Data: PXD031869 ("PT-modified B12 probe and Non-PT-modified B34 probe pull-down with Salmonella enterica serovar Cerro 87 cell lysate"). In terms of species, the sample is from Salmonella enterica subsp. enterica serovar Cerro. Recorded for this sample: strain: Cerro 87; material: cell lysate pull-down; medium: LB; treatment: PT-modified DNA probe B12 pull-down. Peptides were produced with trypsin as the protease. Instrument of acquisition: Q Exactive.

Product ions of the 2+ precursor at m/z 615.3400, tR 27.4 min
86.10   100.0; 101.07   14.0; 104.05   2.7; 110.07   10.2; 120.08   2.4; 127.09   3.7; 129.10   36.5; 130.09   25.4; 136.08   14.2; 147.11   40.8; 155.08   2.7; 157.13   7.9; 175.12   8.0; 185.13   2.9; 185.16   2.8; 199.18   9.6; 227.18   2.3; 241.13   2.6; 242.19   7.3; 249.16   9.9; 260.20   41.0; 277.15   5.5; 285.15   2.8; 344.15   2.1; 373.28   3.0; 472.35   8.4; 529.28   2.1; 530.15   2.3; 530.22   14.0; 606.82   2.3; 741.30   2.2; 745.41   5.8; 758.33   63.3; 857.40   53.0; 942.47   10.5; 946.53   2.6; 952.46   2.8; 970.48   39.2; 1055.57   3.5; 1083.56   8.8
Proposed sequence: REEDLDVILK (prob. 0.99)
Molecular formula: C53H92N14O19
Monoisotopic mass: 1228.6663 Da
Intensity explained: 79%
Backbone bonds with an ion: 5 of 9
Residues the ladder does not order: R1-D4, L5-D6
Ions assigned:
147.11,y1
260.20,y2
373.28,y3
472.35,y4
530.22,b4
758.33,b6
857.40,b7
970.48,b8
1083.56,b9
129.10,y1-H2O
130.09,y1-NH3
242.19,y2-H2O
741.30,b6-NH3
1055.57,a9
606.82,parent-NH3++
199.18,internal-IL-CO
227.18,internal-IL
86.10,imm(L/I)